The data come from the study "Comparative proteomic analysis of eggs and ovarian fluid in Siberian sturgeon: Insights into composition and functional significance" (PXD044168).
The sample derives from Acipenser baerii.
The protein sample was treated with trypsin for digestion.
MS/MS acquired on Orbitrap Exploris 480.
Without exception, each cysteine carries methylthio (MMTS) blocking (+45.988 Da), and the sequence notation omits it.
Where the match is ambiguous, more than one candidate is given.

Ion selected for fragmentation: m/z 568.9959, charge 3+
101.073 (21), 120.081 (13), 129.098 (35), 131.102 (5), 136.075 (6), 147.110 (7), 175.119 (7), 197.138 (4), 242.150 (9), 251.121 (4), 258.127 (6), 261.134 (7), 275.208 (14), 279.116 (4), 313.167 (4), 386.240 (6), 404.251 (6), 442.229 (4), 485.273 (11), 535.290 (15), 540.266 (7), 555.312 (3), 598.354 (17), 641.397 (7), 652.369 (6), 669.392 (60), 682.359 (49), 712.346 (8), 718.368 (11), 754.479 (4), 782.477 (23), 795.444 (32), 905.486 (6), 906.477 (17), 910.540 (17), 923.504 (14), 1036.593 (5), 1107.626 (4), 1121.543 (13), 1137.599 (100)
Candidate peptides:
* KVQEIALQIFMEKK (confidence 0.99)
Theoretical neutral mass: 1703.9644 Da
Explained intensity: 59%
Precursor neutral mass: 1703.966 Da
Order not shown by the fragments: K1-E4
Identified fragments: 275.208 y2; 404.251 y3; 535.290 y4; 682.359 y5; 795.444 y6; 923.504 y7; 1036.593 y8; 1107.626 y9; 485.273 b4; 598.354 b5; 669.392 b6; 782.477 b7; 910.540 b8; 386.240 y3-18; 905.486 y7-18; 906.477 y7-17; 652.369 b6-17; 641.397 a6; 754.479 a7; 242.150 internal LQ; 251.121 internal FM-28; 279.116 internal FM; 442.229 internal QEIA; 120.081 imm. F